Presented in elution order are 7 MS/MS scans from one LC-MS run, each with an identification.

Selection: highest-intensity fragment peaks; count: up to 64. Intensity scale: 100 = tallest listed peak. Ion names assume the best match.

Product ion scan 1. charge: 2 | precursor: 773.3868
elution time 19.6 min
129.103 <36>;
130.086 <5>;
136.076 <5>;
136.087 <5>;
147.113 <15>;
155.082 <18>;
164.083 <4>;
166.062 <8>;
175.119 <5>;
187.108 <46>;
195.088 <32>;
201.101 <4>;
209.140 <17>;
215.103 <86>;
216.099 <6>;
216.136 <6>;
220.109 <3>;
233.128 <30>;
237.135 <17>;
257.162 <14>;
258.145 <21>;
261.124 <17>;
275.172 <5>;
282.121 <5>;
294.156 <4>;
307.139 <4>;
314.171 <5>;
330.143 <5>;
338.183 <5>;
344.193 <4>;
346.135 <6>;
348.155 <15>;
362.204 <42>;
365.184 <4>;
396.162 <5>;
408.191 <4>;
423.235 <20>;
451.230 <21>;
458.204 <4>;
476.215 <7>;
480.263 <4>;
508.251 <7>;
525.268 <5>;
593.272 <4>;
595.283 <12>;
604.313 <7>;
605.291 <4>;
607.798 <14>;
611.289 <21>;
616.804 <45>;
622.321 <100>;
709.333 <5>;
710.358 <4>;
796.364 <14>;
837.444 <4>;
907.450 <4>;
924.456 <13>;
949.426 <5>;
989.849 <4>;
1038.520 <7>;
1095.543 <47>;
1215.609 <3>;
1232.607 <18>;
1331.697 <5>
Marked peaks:
m/z 147.113: y1 +K
m/z 275.172: y2 +Q
m/z 362.204: y3 +S
m/z 525.268: y4 +Y
m/z 622.321: y5 +P
m/z 837.444: y7 +SK
m/z 1038.520: y9 +SN
m/z 1095.543: y10 +G
m/z 1232.607: y11 +H
m/z 616.804: y11(2+)
m/z 215.103: b2 +AE(+14.02)
m/z 314.171: b3 +V
m/z 451.230: b4 +H
m/z 508.251: b5 +G
m/z 595.283: b6 +S
m/z 709.333: b7 +N
m/z 796.364: b8 +S
m/z 924.456: b9 +K
m/z 129.103: y1-H2O
m/z 130.086: y1-NH3
m/z 257.162: y2-H2O
m/z 258.145: y2-NH3
m/z 344.193: y3-H2O
m/z 604.313: y5-H2O
m/z 605.291: y5-NH3
m/z 607.798: y11-H2O(2+)
m/z 187.108: a2
m/z 423.235: a4
m/z 195.088: HG internal
m/z 209.140: VH-CO internal
m/z 216.099: SQ internal
m/z 216.136: SK internal
m/z 233.128: PY-CO internal
m/z 237.135: VH internal
m/z 261.124: PY internal
m/z 282.121: HGS internal
m/z 294.156: VHG internal
m/z 330.143: PYS-H2O internal
m/z 346.135: GSNS internal
m/z 348.155: PYS internal
m/z 396.162: HGSN internal
m/z 476.215: PYSQ internal
m/z 136.076: imm Y
Best match: AE(+14.02)VHGSNSKPYSQK, 0.90
Modifications: methylation on E2
Chemical formula: C66H104N20O23
Error: +0.5 ppm
Bond coverage: 12 of 13
Protein match: Large ribosomal subunit protein uL4 (rplD, P61070)
Precursor neutral mass: 1544.759 Da

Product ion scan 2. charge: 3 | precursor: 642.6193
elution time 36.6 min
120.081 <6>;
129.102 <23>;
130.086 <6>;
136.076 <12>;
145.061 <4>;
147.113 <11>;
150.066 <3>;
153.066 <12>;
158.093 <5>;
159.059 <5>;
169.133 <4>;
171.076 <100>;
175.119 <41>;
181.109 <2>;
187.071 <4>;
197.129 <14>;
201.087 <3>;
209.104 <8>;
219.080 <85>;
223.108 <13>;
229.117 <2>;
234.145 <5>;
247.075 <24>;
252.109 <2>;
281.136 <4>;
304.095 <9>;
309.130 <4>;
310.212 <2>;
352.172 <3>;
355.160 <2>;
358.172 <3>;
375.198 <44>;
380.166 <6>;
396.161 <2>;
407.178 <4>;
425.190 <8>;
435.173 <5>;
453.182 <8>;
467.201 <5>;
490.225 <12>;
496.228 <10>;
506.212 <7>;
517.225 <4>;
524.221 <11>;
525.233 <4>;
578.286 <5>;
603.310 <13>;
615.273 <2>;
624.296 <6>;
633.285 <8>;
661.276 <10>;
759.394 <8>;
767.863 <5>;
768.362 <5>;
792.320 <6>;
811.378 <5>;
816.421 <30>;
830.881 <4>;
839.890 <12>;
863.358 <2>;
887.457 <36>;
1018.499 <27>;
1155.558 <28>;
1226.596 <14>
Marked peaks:
m/z 175.119: y1 +R
m/z 375.198: y3 +AE
m/z 490.225: y4 +D
m/z 603.310: y5 +I
m/z 759.394: y7 +GV
m/z 816.421: y8 +G
m/z 887.457: y9 +A
m/z 1018.499: y10 +M
m/z 1155.558: y11 +H
m/z 578.286: y11(2+)
m/z 1226.596: y12 +A
m/z 767.863: y16(2+)
m/z 811.378: y17(2+) +S
m/z 839.890: y18(2+) +G
m/z 247.075: b2 +DM
m/z 304.095: b3 +G
m/z 158.093: y1-NH3
m/z 358.172: y3-NH3
m/z 830.881: y18-H2O(2+)
m/z 219.080: a2
m/z 145.061: GS internal
m/z 181.109: HA-CO internal
m/z 187.071: DA internal
m/z 201.087: AE internal
m/z 209.104: HA internal
m/z 229.117: ID internal
m/z 252.109: GGH internal
m/z 309.130: GGGH internal
m/z 768.362: y16(2+) iso1
Best match: DMGSGGGHAHMAGGVIDAER via the M+1 peak, 0.99
Modifications: none
Chemical formula: C76H121N27O28S2
Bond coverage: 13 of 19
Protein match: DHH superfamily protein, subfamily 1 (TDE_0027, Q73RQ8)
Precursor neutral mass: 1924.836 Da (M+1 peak)

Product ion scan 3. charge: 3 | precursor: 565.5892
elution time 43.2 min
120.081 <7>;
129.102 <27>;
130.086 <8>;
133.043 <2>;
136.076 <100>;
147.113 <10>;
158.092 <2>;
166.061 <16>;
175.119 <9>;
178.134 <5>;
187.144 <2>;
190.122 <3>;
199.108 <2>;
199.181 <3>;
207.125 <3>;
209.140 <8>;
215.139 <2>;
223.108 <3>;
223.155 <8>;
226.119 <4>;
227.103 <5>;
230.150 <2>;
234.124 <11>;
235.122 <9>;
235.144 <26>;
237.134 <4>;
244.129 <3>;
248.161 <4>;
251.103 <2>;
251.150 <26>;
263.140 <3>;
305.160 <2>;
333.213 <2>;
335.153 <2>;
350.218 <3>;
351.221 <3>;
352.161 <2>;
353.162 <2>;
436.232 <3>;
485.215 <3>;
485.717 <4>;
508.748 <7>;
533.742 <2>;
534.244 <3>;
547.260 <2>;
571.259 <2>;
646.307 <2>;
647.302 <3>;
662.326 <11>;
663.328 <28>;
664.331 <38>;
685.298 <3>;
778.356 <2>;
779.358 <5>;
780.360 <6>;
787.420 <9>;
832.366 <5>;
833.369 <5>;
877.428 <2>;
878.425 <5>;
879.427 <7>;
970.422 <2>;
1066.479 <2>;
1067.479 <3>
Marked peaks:
m/z 147.113: y1 +K
m/z 248.161: y2 +T
m/z 571.259: y4 +C(+57.02)Y
m/z 685.298: y5 +N
m/z 832.366: y6 +F
m/z 485.215: y7(2+) +H
m/z 1066.479: y8 +P
m/z 533.742: y8(2+)
m/z 263.140: b2 +YV
m/z 129.102: y1-H2O
m/z 130.086: y1-NH3
m/z 230.150: y2-H2O
m/z 235.144: a2
m/z 120.081: imm F
m/z 133.043: imm C(cam)
m/z 136.076: imm Y
m/z 485.717: y7(2+) iso1
m/z 534.244: y8(2+) iso1
m/z 833.369: y6 iso1
m/z 1067.479: y8 iso1
Best match: YVYSNPHFNC(+57.02)YTK via the M+2 peak, 0.98
Modifications: carbamidomethylation on C10
Chemical formula: C78H105N19O22S
Bond coverage: 8 of 12
Protein match: HTH HARE-type domain-containing protein (TDE_1623, Q73M86)
Precursor neutral mass: 1693.746 Da (M+2 peak)

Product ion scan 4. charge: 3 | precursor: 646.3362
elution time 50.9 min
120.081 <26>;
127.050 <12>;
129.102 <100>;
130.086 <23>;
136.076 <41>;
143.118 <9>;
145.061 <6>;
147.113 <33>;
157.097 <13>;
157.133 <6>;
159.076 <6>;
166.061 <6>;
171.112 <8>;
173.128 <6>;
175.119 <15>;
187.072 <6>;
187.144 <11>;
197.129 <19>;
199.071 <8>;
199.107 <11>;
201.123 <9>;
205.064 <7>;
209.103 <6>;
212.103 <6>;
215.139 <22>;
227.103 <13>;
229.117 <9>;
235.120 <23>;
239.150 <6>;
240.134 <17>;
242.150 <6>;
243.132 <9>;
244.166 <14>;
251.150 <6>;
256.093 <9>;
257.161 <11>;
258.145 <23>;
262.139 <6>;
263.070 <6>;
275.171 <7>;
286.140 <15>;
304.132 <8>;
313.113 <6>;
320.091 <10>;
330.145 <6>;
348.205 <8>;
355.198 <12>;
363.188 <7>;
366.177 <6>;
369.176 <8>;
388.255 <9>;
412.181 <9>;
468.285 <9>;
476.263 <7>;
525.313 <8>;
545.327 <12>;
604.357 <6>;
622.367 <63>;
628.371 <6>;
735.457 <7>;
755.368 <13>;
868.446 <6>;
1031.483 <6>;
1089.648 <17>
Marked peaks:
m/z 147.113: y1 +K
m/z 275.171: y2 +Q
m/z 388.255: y3 +L
m/z 525.313: y4 +H
m/z 622.367: y5 +P
m/z 735.457: y6 +I
m/z 1089.648: y9 +PEK
m/z 545.327: y9(2+)
m/z 320.091: b3 +GDM(+15.99)
m/z 129.102: y1-H2O
m/z 130.086: y1-NH3
m/z 257.161: y2-H2O
m/z 258.145: y2-NH3
m/z 256.093: b3-CH4SO
m/z 313.113: b4-CH4SO
m/z 412.181: b5-CH4SO
m/z 145.061: a2
m/z 286.140: GVE internal
m/z 304.132: M(+15.99)GV internal
m/z 348.205: IPH internal
m/z 355.198: PEK internal
m/z 468.285: PEKI internal
m/z 476.263: PHLQ internal
Best match: GDM(+15.99)GVEIEPEKIPHLQK via the M+1 peak, 0.99
Modifications: oxidation on M3
Chemical formula: C84H138N22O28S
Bond coverage: 8 of 16
Protein match: Pyruvate kinase (pyk, Q73JX8)
Precursor neutral mass: 1935.987 Da (M+1 peak)

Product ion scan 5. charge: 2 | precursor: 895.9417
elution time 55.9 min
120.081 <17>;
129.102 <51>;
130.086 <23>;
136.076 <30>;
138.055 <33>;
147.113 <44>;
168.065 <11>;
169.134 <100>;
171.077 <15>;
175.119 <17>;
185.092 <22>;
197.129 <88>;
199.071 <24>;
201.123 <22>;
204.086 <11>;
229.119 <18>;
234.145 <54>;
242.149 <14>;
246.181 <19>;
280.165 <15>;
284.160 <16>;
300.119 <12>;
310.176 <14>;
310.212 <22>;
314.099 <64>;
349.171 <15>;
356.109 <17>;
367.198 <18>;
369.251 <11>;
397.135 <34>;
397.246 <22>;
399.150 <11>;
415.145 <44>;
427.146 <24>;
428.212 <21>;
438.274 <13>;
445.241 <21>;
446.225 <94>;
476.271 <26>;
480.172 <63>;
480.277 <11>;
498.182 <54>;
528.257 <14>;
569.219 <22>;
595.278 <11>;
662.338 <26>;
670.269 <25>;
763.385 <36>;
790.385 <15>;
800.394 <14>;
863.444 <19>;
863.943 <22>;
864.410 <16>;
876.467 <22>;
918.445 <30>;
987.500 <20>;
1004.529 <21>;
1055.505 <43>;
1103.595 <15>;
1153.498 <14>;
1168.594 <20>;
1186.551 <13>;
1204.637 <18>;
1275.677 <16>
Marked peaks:
m/z 147.113: y1 +K
m/z 246.181: y2 +V
m/z 476.271: y4 +TE
m/z 662.338: y6 +GE
m/z 763.385: y7 +T
m/z 876.467: y8 +I
m/z 1004.529: y9 +Q
m/z 1103.595: y10 +V
m/z 1204.637: y11 +T
m/z 1275.677: y12 +A
m/z 199.071: b2 +(+26.02)-DG
m/z 314.099: b3 +D
m/z 415.145: b4 +T
m/z 1186.551: b12
m/z 129.102: y1-H2O
m/z 130.086: y1-NH3
m/z 987.500: y9-NH3
m/z 397.135: b4-H2O
m/z 498.182: b5-H2O
m/z 569.219: b6-H2O
m/z 670.269: b7-H2O
m/z 171.077: a2
Best match: (+26.02)-DGDTTATVQITGETEVK, 0.90
Modifications: an acetaldehyde adduct on the N-terminus
Error: +6.0 ppm
Bond coverage: 14 of 16
Protein match: Surface antigen, putative (TDE_2735, Q73J41)
Precursor neutral mass: 1789.869 Da

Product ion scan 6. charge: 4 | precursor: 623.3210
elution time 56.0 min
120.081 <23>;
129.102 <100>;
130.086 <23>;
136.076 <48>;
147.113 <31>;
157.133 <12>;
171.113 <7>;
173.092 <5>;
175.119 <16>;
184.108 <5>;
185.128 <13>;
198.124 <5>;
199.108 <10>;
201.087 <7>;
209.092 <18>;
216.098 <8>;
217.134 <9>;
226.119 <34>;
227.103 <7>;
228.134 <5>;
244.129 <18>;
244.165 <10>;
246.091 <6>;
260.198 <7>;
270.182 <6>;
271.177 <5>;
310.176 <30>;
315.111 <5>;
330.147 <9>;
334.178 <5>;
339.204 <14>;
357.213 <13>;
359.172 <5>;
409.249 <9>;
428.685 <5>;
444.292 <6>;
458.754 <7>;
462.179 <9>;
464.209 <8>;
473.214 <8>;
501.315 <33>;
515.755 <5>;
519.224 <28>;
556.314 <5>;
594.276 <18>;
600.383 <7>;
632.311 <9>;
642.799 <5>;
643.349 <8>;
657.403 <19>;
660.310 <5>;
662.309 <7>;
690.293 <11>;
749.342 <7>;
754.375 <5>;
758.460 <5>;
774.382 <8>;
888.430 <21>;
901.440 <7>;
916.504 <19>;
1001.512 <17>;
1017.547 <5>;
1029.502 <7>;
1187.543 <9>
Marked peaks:
m/z 175.119: y1 +R
m/z 444.292: y4 +GVI
m/z 501.315: y5 +G
m/z 600.383: y6 +V
m/z 657.403: y7 +G
m/z 201.087: b2 +AE
m/z 690.293: b6
m/z 473.214: b9(2+) +PSA
m/z 1187.543: b11 +IE
m/z 594.276: b11(2+)
m/z 642.799: b12(2+) +P
m/z 271.177: y2-NH3
m/z 428.685: b8-H2O(2+)
m/z 464.209: b9-H2O(2+)
m/z 173.092: a2
m/z 270.182: GVI internal
m/z 359.172: PFGG internal
m/z 120.081: imm F
Best match: AETHNHPSAIEPFGGANTGVGGVIR via the M+2 peak, 0.85
Modifications: none
Chemical formula: C107H166N34O35
Bond coverage: 10 of 24
Protein match: Phosphoribosylformylglycinamidine synthase subunit PurL (purL, Q73N76)
Precursor neutral mass: 2489.255 Da (M+2 peak)

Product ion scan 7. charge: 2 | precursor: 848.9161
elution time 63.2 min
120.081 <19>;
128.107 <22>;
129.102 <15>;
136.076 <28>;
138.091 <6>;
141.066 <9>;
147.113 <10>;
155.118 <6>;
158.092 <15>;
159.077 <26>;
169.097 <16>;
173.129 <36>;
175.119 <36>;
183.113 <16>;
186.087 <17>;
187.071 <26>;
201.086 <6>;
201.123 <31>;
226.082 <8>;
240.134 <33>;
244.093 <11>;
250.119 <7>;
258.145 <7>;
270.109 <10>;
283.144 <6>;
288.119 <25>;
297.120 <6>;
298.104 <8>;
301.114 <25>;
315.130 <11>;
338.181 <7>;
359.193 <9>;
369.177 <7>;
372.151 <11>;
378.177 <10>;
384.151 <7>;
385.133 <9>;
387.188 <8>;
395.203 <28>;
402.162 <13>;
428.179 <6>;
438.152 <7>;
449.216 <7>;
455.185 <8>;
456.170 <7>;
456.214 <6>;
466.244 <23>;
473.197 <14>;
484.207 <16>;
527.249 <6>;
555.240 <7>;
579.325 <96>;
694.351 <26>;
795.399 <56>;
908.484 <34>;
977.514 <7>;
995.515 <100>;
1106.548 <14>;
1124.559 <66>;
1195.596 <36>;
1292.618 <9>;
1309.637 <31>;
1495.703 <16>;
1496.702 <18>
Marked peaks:
m/z 175.119: y1 +R
m/z 338.181: y2 +Y
m/z 395.203: y3 +G
m/z 466.244: y4 +A
m/z 579.325: y5 +L
m/z 694.351: y6 +D
m/z 795.399: y7 +T
m/z 908.484: y8 +L
m/z 995.515: y9 +S
m/z 1124.559: y10 +E
m/z 1195.596: y11 +A
m/z 1309.637: y12 +N
m/z 1495.703: y14 +GE
m/z 201.123: b2 +VT
m/z 258.145: b3 +G
m/z 387.188: b4 +E
m/z 158.092: y1-NH3
m/z 378.177: y3-NH3
m/z 449.216: y4-NH3
m/z 977.514: y9-H2O
m/z 1106.548: y10-H2O
m/z 1292.618: y12-NH3
m/z 183.113: b2-H2O
m/z 240.134: b3-H2O
m/z 369.177: b4-H2O
m/z 484.207: b5-NH3
m/z 555.240: b6-NH3
m/z 173.129: a2
m/z 359.193: a4
m/z 141.066: TG-H2O internal
m/z 159.077: TG internal
m/z 186.087: NA internal
m/z 187.071: GE internal
m/z 201.086: AE internal
m/z 226.082: EN-H2O internal
m/z 244.093: EN internal
m/z 270.109: TGE-H2O internal
m/z 288.119: TGE internal
m/z 297.120: ENA-H2O internal
m/z 301.114: GEN internal
m/z 315.130: ENA internal
m/z 372.151: GENA internal
m/z 402.162: TGEN internal
m/z 136.076: imm Y
m/z 1496.702: y14 iso1
Best match: VTGENAESLTDLAGYR via the M+1 peak, 0.99
Modifications: none
Chemical formula: C71H114N20O28
Bond coverage: 14 of 15
Protein match: Trans-2-enoyl-CoA reductase [NADH] (fabV, Q73Q47)
Precursor neutral mass: 1695.818 Da (M+1 peak)

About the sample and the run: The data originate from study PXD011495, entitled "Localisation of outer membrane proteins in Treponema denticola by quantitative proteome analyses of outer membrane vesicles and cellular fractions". The biological source of the sample is Treponema denticola ATCC 35405. Sample details: strain: ATCC 35405. The peptides result from digestion with trypsin. The mass spectrometer was Q Exactive.